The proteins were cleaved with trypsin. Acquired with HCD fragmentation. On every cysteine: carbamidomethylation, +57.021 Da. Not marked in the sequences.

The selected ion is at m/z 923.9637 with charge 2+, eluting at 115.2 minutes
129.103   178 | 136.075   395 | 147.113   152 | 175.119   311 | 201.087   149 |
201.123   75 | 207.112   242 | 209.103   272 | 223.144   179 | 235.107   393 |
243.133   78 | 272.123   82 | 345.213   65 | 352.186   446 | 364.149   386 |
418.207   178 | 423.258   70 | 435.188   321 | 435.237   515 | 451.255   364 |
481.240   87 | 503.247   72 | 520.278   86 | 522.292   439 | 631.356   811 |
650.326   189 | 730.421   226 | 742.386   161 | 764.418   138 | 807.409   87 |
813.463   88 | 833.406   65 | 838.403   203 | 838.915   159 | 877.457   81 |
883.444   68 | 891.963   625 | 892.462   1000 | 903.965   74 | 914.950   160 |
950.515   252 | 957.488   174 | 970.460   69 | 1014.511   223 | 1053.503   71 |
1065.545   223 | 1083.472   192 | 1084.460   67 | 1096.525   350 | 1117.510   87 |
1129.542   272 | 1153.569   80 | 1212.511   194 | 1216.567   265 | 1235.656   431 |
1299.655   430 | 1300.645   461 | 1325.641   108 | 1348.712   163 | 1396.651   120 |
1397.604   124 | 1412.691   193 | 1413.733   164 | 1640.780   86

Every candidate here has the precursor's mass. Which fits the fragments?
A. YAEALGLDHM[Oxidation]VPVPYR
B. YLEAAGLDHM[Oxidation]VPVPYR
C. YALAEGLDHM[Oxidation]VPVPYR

YAEALGLDHM[Oxidation]VPVPYR, candidate A. b and y ions that find a matching peak: 18 for A, 14 for B and 15 for C.

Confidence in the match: 99%
Fragment ions:
imm(Y)	136.075
y1	175.119
internal AE	201.087
a2	207.112
b2	235.107
internal AEA	272.123
b3	364.149
y3-NH3	418.207
b4	435.188
y3	435.237
y5	631.356
y11++	650.326
y6	730.421
y13++	742.386
y7-CH4SO	813.463
b8	833.406
y7	877.457
prec-CH4SO++	891.963
prec-CH4SO++ iso1	892.462
prec-H2O++	914.950
y8-CH4SO	950.515
b9	970.460
y8	1014.511
b10-CH4SO	1053.503
y9-CH4SO	1065.545
b10	1117.510
y9	1129.542
b11	1216.567
y11-CH4SO	1235.656
y11	1299.655
b13	1412.691